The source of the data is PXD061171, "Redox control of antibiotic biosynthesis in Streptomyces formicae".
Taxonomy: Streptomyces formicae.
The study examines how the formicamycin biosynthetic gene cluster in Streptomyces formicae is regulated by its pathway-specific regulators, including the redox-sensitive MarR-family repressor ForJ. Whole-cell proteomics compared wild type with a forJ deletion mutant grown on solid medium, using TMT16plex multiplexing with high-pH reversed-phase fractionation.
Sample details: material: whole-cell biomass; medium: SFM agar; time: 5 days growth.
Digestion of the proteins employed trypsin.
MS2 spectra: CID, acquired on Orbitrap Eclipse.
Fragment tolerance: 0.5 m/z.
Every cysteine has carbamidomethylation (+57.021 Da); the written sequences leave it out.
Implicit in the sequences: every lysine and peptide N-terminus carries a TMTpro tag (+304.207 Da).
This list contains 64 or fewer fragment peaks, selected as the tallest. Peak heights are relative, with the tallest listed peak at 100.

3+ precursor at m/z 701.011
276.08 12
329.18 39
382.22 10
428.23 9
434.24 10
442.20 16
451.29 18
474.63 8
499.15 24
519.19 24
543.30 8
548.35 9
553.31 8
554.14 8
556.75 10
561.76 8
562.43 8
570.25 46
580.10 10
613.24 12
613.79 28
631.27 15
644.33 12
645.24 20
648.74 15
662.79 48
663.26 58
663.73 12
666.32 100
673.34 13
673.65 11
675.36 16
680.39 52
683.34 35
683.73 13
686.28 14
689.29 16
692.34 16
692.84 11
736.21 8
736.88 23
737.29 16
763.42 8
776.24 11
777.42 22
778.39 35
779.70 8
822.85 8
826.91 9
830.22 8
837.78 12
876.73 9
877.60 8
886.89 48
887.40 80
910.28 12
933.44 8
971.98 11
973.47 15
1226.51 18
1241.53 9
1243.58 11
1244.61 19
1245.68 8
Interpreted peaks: {"329.18": "y3 +PGR", "428.23": "y4 +V", "543.30": "y5 +D", "777.42": "y7 +FS", "763.42": "b4", "910.28": "b5 +M[+15.9949]", "663.26": "b9^2", "736.21": "b10^2 +F", "837.78": "b12^2 +SD", "887.40": "b13^2 +V", "613.24": "b8^2 or y6-NH3"}
Suggested sequence: TNDQM[+15.9949]SDLVFSDVPGR (0.90)
Mods: oxidation on M5
Chemical formula: C82[13C]7H142N22[15N]2O32S
Matched intensity: 22%
Cleavages seen: 7 of 15
Neutral mass: 2100.011 Da
Residues the ladder does not order: T1-Q4, S6-V9, P14-R16